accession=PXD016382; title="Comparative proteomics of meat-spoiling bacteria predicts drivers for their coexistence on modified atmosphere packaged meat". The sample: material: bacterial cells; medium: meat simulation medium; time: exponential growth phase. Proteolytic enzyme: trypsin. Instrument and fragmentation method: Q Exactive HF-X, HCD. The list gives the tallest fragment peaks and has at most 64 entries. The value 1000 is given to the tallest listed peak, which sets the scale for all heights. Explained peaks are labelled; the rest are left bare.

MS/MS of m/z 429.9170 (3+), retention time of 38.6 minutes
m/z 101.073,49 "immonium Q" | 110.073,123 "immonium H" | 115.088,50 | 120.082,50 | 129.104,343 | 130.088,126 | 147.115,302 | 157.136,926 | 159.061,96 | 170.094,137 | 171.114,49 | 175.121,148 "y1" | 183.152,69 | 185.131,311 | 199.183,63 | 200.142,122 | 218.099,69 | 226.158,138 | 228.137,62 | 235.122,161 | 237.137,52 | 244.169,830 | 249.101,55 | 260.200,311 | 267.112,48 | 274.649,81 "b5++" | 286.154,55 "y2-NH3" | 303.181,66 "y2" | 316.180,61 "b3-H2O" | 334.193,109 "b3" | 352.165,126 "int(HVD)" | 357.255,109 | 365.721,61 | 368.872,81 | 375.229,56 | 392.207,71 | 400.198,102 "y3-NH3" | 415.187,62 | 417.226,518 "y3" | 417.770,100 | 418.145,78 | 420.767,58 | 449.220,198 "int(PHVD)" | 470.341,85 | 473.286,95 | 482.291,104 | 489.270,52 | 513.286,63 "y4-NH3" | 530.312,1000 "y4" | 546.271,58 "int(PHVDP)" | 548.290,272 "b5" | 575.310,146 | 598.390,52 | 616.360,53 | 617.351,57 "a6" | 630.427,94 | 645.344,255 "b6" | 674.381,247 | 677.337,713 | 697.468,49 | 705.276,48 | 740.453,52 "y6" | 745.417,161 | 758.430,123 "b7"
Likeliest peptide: VPHVDPILNQR (confident, 99%)
Mods: none; Calculated mass: 1286.7095 Da; Error: +15.2 ppm; Backbone bonds with an ion: 7 of 10; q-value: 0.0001; Measured neutral mass: 1286.729 Da; Order not shown by the fragments: V1-H3, V4-D5